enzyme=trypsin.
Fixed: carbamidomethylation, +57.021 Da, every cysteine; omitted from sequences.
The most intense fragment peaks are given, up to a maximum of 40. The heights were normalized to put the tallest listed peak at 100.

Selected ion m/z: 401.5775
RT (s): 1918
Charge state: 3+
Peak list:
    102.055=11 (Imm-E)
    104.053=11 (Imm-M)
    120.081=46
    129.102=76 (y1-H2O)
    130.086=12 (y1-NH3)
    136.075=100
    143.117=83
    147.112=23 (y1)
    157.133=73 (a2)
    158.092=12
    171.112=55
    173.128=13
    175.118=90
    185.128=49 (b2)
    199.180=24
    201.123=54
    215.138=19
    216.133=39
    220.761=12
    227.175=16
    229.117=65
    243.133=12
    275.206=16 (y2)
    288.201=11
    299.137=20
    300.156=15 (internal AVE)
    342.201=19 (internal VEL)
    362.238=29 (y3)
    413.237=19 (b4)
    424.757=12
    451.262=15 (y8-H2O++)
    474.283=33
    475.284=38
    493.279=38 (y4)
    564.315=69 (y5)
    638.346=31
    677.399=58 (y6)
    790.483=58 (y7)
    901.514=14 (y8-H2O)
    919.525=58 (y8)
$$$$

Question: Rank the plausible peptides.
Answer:
  IAVELLAMSKK - 0.99

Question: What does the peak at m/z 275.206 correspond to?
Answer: Peak m/z 275.206 -> y2: the last 2 residues (KK), charge 1+.

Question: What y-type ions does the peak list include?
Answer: y1, y2, y3, y4, y5, y6, y7 and y8.

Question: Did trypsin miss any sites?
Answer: The chain stayed uncut after K10, which makes 1.